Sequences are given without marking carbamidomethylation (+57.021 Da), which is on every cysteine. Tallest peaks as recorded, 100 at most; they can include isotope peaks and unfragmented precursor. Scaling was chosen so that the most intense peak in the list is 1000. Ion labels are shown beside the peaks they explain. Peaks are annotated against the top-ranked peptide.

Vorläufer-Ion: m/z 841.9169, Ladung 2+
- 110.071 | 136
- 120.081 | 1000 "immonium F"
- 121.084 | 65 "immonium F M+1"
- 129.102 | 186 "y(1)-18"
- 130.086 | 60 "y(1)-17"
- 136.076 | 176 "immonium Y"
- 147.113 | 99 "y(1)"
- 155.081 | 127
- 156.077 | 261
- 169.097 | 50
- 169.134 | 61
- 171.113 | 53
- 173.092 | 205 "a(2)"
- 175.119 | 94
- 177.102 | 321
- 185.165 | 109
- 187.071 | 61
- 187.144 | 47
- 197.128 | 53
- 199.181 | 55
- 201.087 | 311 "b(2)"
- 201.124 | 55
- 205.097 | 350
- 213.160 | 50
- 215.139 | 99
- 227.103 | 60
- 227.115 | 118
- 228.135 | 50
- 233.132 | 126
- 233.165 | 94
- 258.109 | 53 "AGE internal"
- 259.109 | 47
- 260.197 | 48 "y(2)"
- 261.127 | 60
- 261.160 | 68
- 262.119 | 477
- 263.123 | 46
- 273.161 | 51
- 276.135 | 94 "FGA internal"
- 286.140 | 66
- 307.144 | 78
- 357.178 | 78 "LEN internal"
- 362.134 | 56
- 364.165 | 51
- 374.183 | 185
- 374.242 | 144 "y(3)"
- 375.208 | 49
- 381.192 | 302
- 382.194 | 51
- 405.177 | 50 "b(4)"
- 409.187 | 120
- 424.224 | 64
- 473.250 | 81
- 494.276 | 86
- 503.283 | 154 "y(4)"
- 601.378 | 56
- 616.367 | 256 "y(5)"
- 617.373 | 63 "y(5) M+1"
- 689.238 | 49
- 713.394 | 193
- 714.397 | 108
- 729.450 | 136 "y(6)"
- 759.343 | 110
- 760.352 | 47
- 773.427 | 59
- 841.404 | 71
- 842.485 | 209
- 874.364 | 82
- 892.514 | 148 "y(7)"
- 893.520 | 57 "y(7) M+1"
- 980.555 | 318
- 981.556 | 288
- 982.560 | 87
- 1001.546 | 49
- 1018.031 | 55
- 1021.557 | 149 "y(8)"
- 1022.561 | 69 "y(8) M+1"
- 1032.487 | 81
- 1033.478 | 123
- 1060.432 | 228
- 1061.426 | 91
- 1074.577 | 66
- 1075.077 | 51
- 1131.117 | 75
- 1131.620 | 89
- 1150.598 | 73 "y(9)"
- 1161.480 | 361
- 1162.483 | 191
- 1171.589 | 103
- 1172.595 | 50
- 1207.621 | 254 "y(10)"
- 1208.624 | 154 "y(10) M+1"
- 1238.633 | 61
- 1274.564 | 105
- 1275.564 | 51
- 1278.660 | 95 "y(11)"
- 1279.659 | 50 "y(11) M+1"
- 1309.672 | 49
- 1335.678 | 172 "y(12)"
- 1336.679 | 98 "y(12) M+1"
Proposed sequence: AEFGAGEEYILENLK
Confidence in the match: confident, 99%
Mods: none
Error: -0.4 ppm
Matched intensity: 36%
Specificity: one end was not made by the enzyme
Stretches of unproven order: A1-E2

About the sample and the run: Proteolytic enzyme: trypsin. Precursors were fragmented using HCD; instrument: Orbitrap Exploris 480.